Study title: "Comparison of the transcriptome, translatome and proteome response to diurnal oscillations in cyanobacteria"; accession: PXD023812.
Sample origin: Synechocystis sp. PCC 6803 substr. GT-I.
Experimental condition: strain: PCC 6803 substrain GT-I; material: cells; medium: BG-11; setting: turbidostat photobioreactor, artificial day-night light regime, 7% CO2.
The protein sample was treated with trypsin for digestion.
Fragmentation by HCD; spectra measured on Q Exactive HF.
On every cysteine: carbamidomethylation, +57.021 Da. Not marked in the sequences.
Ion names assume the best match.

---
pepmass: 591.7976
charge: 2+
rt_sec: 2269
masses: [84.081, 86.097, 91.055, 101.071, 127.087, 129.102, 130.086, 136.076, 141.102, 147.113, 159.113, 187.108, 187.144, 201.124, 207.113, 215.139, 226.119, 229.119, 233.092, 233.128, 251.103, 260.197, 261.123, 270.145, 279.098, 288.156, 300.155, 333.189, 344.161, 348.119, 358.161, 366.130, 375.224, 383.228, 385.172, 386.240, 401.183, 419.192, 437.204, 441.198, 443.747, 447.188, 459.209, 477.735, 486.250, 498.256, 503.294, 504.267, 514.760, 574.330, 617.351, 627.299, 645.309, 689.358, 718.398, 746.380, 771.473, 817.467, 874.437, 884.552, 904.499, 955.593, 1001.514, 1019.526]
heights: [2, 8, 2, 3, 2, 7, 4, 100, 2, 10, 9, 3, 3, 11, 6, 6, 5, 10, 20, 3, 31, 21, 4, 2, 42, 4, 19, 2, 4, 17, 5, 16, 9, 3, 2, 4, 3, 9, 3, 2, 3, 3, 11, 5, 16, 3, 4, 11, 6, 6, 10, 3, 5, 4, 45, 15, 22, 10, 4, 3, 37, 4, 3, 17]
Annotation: 84.081 immonium K-NH3 | 86.097 immonium L/I | 129.102 y1-H2O | 130.086 y1-NH3 | 136.076 immonium Y | 147.113 y1 | 159.113 SV-CO internal | 187.108 SV internal | 187.144 TI-CO internal | 201.124 VT internal | 215.139 TI internal | 229.119 DI internal | 251.103 a2 | 260.197 y2 | 270.145 SVT-H2O internal | 279.098 b2 | 288.156 SVT internal | 348.119 b3-H2O | 358.161 IED internal | 366.130 b3 | 375.224 y3 | 443.747 y8-H2O++ | 447.188 b4-H2O | 459.209 TIED internal | 504.267 y4 | 617.351 y5 | 718.398 y6 | 817.467 y7 | 904.499 y8 | 1001.514 y9-H2O | 1019.526 y9
Peptide: YDSVTIEDIK (confidence 0.99)
Monoisotopic mass: 1181.5816 Da; Precursor error: -0.8 ppm; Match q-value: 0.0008; Source protein: Transketolase (tktA, P73282); Protein positions: 85-94; Cleavage: one end was not made by the enzyme; Stretches of unproven order: none